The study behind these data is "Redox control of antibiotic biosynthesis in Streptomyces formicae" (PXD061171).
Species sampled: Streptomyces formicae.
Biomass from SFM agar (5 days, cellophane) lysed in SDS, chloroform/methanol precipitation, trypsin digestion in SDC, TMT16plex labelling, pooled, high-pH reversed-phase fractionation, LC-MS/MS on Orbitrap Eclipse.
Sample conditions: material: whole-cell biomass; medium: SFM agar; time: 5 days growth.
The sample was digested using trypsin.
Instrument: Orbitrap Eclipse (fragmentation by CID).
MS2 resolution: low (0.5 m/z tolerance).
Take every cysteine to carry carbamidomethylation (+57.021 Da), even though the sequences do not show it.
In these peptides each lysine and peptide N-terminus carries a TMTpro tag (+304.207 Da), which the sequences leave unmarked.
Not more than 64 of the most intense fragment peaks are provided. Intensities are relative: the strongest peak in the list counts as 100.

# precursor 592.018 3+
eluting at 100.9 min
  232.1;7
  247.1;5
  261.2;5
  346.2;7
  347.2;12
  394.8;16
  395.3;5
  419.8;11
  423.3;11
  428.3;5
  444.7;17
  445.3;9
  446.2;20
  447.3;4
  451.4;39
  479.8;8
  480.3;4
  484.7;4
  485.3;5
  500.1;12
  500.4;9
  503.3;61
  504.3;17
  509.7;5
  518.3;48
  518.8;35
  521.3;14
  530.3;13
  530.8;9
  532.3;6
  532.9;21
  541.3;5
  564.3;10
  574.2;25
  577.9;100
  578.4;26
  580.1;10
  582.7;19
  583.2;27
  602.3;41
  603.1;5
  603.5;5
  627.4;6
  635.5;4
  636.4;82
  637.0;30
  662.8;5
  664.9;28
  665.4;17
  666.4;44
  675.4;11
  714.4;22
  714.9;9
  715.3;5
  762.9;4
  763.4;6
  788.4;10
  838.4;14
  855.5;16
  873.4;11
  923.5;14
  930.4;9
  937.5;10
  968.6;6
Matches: {"DAAILLGTLVGVDGR": "99%"}
Molecular formula: C72[13C]7H137N19[15N]2O24
Calculated mass: 1773.0321 Da
Matched intensity: 48%
Bond coverage: 10 of 14
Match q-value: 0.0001
Taxon: Streptomyces formicae
Precursor neutral mass: 1773.032 Da
Matched peaks: 232.1: y2+, 347.2: y3+, 446.2: y4+, 503.3: y5+, 602.3: y6+, 873.4: y9+, 675.4: b4+, 788.4: b5+, 451.4: b6++, 479.8: b7++, 530.3: b8++, 636.4: b10++, 664.9: b11++, 714.4: b12++, 968.6: y10-H2O+, 541.3: y11-H2O++, 521.3: b8-H2O++, 577.9: b9-H2O++, 627.4: b10-H2O++, 447.3: y4+ 13C, 504.3: y5+ 13C, 603.1: y6+ 13C